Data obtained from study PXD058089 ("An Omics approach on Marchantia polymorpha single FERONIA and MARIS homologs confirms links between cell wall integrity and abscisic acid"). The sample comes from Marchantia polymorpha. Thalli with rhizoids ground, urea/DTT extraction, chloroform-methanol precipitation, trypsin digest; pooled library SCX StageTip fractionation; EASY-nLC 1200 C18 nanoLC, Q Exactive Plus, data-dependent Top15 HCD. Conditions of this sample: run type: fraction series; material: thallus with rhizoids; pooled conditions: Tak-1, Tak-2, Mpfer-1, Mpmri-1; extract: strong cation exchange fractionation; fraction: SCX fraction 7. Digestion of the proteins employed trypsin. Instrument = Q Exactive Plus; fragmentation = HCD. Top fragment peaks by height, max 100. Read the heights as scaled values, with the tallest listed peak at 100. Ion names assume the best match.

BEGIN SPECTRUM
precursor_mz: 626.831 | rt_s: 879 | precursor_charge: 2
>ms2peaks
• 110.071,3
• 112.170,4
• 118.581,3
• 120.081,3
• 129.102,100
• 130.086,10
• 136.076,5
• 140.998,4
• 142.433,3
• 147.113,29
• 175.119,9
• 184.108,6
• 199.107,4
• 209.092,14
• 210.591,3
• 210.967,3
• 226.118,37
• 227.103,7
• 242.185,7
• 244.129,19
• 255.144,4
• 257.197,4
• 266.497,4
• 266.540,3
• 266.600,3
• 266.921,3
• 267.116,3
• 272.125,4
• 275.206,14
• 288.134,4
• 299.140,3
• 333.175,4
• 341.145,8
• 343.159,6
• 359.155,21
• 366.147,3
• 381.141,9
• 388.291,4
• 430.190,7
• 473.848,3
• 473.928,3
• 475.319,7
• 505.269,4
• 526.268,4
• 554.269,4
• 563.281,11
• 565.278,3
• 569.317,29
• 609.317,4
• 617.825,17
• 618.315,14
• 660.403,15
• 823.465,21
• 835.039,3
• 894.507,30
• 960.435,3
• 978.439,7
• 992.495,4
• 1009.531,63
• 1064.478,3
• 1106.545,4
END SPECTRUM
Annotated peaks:
y1 +K 147.113
y2 +K 275.206
y3 +L 388.291
y4 +S 475.319
y6 +NA 660.403
y7 +Y 823.465
y8 +A 894.507
y9 +D 1009.531
y9++ 505.269
y10++ +K 569.317
b2 +DK 244.129
b3 +D 359.155
b4 +A 430.190
b9 978.439
b10 +K 1106.545
y1-H2O 129.102
y1-NH3 130.086
y2-H2O 257.197
y9-NH3 992.495
b2-H2O 226.118
b2-NH3 227.103
b3-H2O 341.145
b9-H2O 960.435
precursor-H2O++ 617.825
precursor-NH3++ 618.315
int(LK) 242.185
imm. Y 136.076
Sequence: DKDAYNASLKK 0.99
Modified residues: none
Chemical formula: C54H89N15O19
Measured neutral mass: 1251.647 Da
Stretches of unproven order: N6-A7